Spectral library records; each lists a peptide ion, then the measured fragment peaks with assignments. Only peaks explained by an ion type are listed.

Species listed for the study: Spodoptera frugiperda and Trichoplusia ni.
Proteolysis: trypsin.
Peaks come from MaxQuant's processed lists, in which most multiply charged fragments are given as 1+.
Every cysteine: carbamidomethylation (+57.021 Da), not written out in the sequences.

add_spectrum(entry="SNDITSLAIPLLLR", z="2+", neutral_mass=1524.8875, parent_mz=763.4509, peakList=[(317.11, 100, "b3"), (1096.71, 96, "y10"), (795.55, 81, "y7"), (611.42, 62, "y5"), (995.66, 58, "y9"), (202.08, 34, "b2"), (175.12, 32, "y1"), (724.51, 28, "y6"), (201.12, 20, "SL internal"), (908.63, 17, "y8"), (215.14, 14, "IT internal"), (300.08, 14, "b3-NH3"), (594.40, 13, "y5-NH3"), (324.23, 11, "IPL internal"), (211.14, 7, "IP internal"), (229.12, 6, "DI internal"), (230.08, 6, "ND internal"), (197.13, 5, "IT-H2O internal"), (185.13, 5, "LA internal"), (183.15, 5, "IP-CO internal"), (330.17, 5, "DIT internal"), (157.13, 5, "LA-CO internal"), (187.14, 4, "IT-CO internal"), (288.20, 4, "y2"), (173.13, 4, "SL-CO internal"), (1209.79, 4, "y11")])
Confidence: confident, 99%

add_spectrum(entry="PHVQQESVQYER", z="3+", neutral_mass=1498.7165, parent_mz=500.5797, peakList=[(175.12, 100, "y1"), (235.12, 94, "b2"), (595.28, 79, "y4"), (467.23, 69, "y3"), (110.07, 52, "imm H"), (781.38, 32, "y6"), (136.08, 31, "imm Y"), (694.35, 30, "y5"), (578.26, 29, "y4-NH3"), (788.36, 28, "b7-H2O"), (462.25, 27, "b4"), (590.31, 25, "b5"), (334.19, 24, "b3"), (159.11, 18, "SV-CO internal"), (158.09, 15, "y1-NH3"), (719.35, 14, "b6"), (577.27, 14, "y4-H2O"), (304.16, 14, "y2"), (806.38, 13, "b7"), (187.11, 12, "SV internal"), (228.13, 11, "VQ internal"), (231.63, 11, "b4++"), (112.09, 8, "imm R-NH3")])
Confidence: confident, 99%

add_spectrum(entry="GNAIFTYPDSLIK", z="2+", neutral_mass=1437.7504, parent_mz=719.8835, peakList=[(243.11, 100, "b3"), (172.07, 84, "b2"), (672.39, 45, "y6"), (1083.57, 29, "y9"), (120.08, 19, "imm F"), (413.20, 19, "PDSL internal"), (936.50, 18, "y8"), (460.31, 16, "y4"), (835.46, 16, "y7"), (300.12, 14, "PDS internal"), (147.11, 12, "y1"), (136.08, 11, "imm Y"), (155.05, 10, "b2-NH3"), (157.13, 10, "AI-CO internal"), (362.21, 10, "IFT internal"), (526.29, 9, "PDSLI internal"), (129.10, 9, "y1-H2O"), (260.20, 8, "y2"), (328.20, 7, "a4"), (282.11, 7, "PDS-H2O internal"), (130.09, 6, "y1-NH3"), (213.09, 5, "PD internal"), (225.10, 5, "b3-H2O"), (215.11, 5, "a3"), (185.13, 4, "AI internal"), (356.19, 4, "b4"), (1065.56, 4, "y9-H2O"), (1196.66, 4, "y10")])
Confidence: confident, 99%